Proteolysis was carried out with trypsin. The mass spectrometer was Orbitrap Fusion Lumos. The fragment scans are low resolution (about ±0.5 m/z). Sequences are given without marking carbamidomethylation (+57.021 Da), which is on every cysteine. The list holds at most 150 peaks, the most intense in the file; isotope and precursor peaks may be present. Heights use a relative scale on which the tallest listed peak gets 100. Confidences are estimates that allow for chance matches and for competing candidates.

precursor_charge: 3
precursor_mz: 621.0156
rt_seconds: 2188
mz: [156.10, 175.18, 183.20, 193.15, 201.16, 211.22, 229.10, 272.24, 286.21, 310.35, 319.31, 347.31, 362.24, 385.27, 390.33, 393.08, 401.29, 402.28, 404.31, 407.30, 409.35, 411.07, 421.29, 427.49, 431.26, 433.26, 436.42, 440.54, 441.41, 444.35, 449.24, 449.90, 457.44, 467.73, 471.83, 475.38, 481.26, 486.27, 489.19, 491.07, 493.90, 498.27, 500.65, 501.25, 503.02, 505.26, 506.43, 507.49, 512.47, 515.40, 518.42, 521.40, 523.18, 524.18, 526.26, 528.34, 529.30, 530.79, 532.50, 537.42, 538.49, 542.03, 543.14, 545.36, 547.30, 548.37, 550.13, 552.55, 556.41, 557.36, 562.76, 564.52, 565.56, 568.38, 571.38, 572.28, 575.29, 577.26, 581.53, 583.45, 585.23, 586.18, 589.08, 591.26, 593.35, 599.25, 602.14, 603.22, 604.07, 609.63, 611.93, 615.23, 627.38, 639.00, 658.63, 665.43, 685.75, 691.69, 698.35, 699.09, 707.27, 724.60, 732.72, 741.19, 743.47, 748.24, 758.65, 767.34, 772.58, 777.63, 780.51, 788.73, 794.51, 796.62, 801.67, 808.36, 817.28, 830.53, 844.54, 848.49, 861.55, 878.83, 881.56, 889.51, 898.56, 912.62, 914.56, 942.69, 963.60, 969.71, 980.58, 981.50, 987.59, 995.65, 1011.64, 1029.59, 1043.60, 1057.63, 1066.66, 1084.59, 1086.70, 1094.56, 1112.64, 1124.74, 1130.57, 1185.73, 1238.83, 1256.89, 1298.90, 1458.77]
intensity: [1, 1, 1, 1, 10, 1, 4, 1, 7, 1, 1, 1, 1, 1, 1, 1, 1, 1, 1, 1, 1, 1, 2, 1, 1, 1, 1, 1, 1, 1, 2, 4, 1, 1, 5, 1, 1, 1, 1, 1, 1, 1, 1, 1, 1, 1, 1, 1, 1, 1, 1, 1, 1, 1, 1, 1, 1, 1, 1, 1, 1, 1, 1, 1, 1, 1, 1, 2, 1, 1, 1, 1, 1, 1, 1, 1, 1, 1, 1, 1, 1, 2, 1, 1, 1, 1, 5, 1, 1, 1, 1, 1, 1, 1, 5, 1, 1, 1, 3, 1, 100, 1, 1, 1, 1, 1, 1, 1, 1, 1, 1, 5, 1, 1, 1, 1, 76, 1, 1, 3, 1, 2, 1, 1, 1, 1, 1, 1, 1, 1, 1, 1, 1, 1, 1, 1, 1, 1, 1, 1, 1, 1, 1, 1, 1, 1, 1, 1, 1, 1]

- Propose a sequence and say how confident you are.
  DIGYPLVVRPSYVLGGR
Confidence: 0.99

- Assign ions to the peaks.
  a2	201.16
b2	229.10
b3	286.21
a4	421.29
y13^3	471.83
y10^2	552.55
y11^2	602.14
y12^2	658.63
y13^2	707.27
y14^2	788.73
y15^2	817.28
y8	848.49

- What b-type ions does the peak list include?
  b2 and b3.

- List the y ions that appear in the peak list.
  y8, y10, y11, y12, y13, y14 and y15.

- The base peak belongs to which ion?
  The signal at m/z 707.27 is annotated y13^2: the last 13 residues (PLVVRPSYVLGGR), charge 2+.